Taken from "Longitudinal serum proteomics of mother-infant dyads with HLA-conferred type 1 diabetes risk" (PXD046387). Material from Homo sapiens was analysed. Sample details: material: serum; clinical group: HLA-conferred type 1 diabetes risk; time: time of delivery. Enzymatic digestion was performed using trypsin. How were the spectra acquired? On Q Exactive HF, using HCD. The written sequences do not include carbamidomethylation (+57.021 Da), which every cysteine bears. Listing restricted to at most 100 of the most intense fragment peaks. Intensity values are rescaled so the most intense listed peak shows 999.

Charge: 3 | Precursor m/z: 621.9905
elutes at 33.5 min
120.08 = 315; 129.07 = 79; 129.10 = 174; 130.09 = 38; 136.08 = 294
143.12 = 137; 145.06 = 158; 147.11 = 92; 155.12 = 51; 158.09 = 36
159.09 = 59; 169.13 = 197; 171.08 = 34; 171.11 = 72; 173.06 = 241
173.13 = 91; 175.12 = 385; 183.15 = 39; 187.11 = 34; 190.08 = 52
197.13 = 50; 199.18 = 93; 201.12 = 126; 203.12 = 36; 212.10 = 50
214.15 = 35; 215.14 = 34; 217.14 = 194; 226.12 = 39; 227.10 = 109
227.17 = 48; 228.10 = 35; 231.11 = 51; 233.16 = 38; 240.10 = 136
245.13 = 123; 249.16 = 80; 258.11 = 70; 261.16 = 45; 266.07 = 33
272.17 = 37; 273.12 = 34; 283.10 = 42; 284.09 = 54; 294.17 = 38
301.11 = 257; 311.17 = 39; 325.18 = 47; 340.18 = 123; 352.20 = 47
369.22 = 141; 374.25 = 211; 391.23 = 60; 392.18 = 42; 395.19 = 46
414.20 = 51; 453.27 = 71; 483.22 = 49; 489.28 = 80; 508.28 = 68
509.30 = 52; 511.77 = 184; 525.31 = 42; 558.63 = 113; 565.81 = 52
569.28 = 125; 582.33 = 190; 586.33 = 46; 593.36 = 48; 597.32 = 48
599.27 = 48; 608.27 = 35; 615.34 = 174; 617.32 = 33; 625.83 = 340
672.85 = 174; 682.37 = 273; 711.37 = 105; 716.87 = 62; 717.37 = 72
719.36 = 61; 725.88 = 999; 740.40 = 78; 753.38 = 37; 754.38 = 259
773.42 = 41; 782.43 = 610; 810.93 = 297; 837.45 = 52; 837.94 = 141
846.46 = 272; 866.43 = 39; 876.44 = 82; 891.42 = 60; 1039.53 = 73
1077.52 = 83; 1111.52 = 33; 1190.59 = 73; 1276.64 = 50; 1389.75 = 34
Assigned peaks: 725.88: y12++, 782.43: y13++, 175.12: y1+, 625.83: y10++, 120.08: immonium F, 682.37: y11++, 846.46: y14++, 301.11: b2+, 173.06: b1+, 374.25: y3+, 511.77: y8++, 145.06: a1+, 837.94: y14-NH3++, 201.12: internal LS, 569.28: y9++, 199.18: internal LL-CO, 173.13: internal LS-CO, 489.28: y4+, 717.37: y12-NH3++, 716.87: y12-H2O++, 719.36: y6+, 284.09: b2-NH3+, 837.45: y14-H2O++, 414.20: b3+, 483.22: b4-H2O+, 227.17: internal LL, 283.10: b2-H2O+, 773.42: y13-H2O++, 866.43: y7+, 158.09: y1-NH3+, 273.12: a2+
Suggested sequence: [+43.0058]-EQLSLLDRFTEDAKR
Estimated confidence: strong, 90%
Modified residues: carbamylation on the N-terminus | Chemical formula: C79H130N24O28 | Mass error: +0.6 ppm | Share of listed intensity explained: 50% | Cleavages seen: 12 of 14 | Observed mass: 1862.950 Da | Stretches of unproven order: T10-E11, A13-K14